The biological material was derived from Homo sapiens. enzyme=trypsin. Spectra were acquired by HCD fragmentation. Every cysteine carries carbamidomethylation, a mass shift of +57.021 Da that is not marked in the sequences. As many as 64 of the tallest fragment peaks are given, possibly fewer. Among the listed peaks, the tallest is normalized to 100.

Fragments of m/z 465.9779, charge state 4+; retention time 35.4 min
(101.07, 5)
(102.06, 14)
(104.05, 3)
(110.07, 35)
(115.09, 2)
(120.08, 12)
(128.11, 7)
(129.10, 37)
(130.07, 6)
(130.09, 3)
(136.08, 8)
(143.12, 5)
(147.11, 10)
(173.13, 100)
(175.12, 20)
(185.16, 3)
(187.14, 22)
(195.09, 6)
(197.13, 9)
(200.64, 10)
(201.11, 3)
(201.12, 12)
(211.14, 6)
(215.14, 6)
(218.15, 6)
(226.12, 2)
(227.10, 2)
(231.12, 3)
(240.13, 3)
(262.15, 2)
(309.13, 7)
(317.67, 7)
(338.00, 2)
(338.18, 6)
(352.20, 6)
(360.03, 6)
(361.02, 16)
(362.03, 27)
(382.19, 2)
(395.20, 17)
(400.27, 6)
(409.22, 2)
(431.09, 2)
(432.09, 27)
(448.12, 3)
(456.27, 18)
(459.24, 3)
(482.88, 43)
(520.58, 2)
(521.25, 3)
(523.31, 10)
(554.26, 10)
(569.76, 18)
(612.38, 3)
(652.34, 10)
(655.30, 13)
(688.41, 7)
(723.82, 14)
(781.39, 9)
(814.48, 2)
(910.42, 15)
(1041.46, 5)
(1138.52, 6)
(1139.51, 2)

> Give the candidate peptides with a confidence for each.
SLTLHGNPMEEEKGYR
Chance of being right: 99%
Competing matches: -

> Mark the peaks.
m/z 102.06: immonium E
m/z 104.05: immonium M
m/z 110.07: immonium H
m/z 136.08: immonium Y
m/z 173.13: a2+
m/z 175.12: y1+
m/z 187.14: int LT-CO
m/z 195.09: int HG
m/z 197.13: int LT-H2O
m/z 201.12: b2+
m/z 215.14: int LT
m/z 262.15: y4++
m/z 309.13: int HGN
m/z 317.67: y5-H2O++
m/z 338.18: y2+
m/z 352.20: int TLH
m/z 382.19: y6-H2O++
m/z 395.20: y3+
m/z 409.22: int TLHG
m/z 482.88: y12+++
m/z 520.58: y13+++
m/z 554.26: y14+++
m/z 569.76: y9++
m/z 652.34: y5+
m/z 655.30: y11++
m/z 723.82: y12++
m/z 781.39: y6+
m/z 910.42: y7+
m/z 1041.46: y8+
m/z 1138.52: y9+

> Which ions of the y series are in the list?
y1, y2, y3, y4, y5, y6, y7, y8, y9, y11, y12, y13 and y14.

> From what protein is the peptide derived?
Leucine-rich repeat-containing protein 51 (LRRC51, Q96E66), residues 131 to 146.

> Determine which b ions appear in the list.
b2.

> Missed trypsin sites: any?
Cleavage did not occur after K13; the total is 1.